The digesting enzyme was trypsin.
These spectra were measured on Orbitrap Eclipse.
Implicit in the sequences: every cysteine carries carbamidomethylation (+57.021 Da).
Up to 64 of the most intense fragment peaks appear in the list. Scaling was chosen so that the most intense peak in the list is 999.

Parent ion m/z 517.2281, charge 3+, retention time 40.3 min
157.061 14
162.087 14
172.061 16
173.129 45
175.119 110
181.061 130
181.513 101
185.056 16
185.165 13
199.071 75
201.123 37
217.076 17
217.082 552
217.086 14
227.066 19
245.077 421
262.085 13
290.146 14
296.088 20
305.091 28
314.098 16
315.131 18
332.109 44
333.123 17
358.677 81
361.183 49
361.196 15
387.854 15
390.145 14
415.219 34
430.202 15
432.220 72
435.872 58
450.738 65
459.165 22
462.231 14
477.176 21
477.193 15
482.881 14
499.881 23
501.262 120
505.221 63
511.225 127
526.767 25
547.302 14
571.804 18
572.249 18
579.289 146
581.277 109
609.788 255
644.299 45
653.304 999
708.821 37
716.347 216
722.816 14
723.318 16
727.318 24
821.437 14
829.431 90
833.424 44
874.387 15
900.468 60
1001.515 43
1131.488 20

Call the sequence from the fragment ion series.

The precursor at m/z 517.2281, charge 3+, has a neutral mass of 1548.662 Da.

y ladder, starting at 19.018 for water plus a proton, read from the C-terminus:
y1 175.119: +156.101 = R
y2 290.146: +115.027 = D
y3 361.183: +71.037 = A
y4 432.220: +71.037 = A
y5 579.289: +147.069 = F
y6 716.347: +137.058 = H
y7 829.431: +113.084 = L/I
y8 900.468: +71.037 = A
y9 1001.515: +101.047 = T
Last y ion to MH+: 548.15 = an unassigned stretch

The b series is read from the N-terminus and starts from a proton (1.007):
b2 245.077: +244.070 = a gap, perhaps D + E, or M(+15.99) + P
b3 332.109: +87.032 = S

Given the precursor mass, the b ion at 332.109 and the y ion at 1001.515 break bonds that are 217.05 apart: a gap, perhaps C(+57.02) + G

Together the steps give [244.070 Da]S[217.05 Da]TALHFAADR, with each open stretch written as its mass. I and L are not distinguished.

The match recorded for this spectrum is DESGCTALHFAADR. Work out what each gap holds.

- DE: calculated 244.070, observed 244.070
- GC[Carbamidomethyl]: calculated 217.052, observed 217.05
Total: 1548.663 Da calculated, 1548.662 Da from the precursor.

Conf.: near certain
Fragment assignments: {"y1": 175.119, "a2": 217.082, "b2-H2O": 227.066, "b2": 245.077, "internal CT": 262.085, "y2": 290.146, "internal SGC": 305.091, "b3-H2O": 314.098, "b3": 332.109, "internal CTA": 333.123, "y6²⁺": 358.677, "y3": 361.183, "internal GCTA": 390.145, "y7²⁺": 415.219, "y4": 432.220, "y12³⁺": 435.872, "y8²⁺": 450.738, "b9-H2O²⁺": 477.193, "y9²⁺": 501.262, "prec-H2O³⁺": 511.225, "y5": 579.289, "y10²⁺": 581.277, "y11²⁺": 609.788, "y12-H2O²⁺": 644.299, "y12²⁺": 653.304, "y13-H2O²⁺": 708.821, "y6": 716.347, "y7": 829.431, "y8": 900.468, "y9": 1001.515}